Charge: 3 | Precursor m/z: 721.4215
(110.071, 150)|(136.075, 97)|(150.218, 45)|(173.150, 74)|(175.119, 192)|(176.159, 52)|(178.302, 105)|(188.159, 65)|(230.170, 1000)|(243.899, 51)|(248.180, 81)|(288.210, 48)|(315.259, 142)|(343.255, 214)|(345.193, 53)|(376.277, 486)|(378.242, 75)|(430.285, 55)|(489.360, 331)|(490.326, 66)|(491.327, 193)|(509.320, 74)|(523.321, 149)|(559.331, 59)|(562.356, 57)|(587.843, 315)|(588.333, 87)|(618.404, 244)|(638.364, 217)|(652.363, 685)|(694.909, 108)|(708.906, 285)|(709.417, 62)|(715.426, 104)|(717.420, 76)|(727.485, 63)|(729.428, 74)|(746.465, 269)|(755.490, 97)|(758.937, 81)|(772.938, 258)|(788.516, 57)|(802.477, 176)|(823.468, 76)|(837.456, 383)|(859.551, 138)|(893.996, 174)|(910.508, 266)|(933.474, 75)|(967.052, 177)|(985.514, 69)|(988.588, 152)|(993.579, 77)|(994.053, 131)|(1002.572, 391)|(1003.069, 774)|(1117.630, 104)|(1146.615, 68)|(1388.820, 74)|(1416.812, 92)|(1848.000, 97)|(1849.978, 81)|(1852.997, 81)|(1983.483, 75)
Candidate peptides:
* (+229.16)-LSEK(+229.16)EEEIQELK(+229.16) (confidence 0.99)
Modifications: a TMT 6/10/11-plex tag on the N-terminus, a TMT 6/10/11-plex tag on K4 and a TMT 6/10/11-plex tag on K12; Formula: C87[13C]12H167N18[15N]3O31; Theoretical neutral mass: 2161.2450 Da; Share of listed intensity explained: 57%; Cleavages seen: 10 of 11; Precursor neutral mass: 2161.243 Da; Stretches of unproven order: K4-E5
Peak assignments: 230.170 [cleaved tag], 315.259 [a1], 343.255 [b1], 376.277 [y1], 430.285 [b2], 489.360 [y2], 523.321 [b5++], 559.331 [b3], 587.843 [b6++], 618.404 [y3], 652.363 [b7++], 708.906 [b8++], 715.426 [precursor-H2O+++], 729.428 [y4-NH3], 746.465 [y4], 772.938 [b9++], 802.477 [y9++], 837.456 [b10++], 859.551 [y5], 893.996 [b11++], 910.508 [y11++], 988.588 [y6], 1117.630 [y7], 1416.812 [b8]

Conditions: Species listed for the study: Homo sapiens and Mus musculus. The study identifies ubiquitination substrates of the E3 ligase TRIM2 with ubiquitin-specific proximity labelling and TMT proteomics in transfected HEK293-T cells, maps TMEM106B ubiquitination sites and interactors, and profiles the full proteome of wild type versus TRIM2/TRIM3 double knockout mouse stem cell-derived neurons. Sample details: method: TMT isobaric labelling, high pH reversed-phase fractionation, nanoLC-MS/MS DDA; fraction: fraction 10. Protein cleavage by trypsin. The fragmentation method was HCD.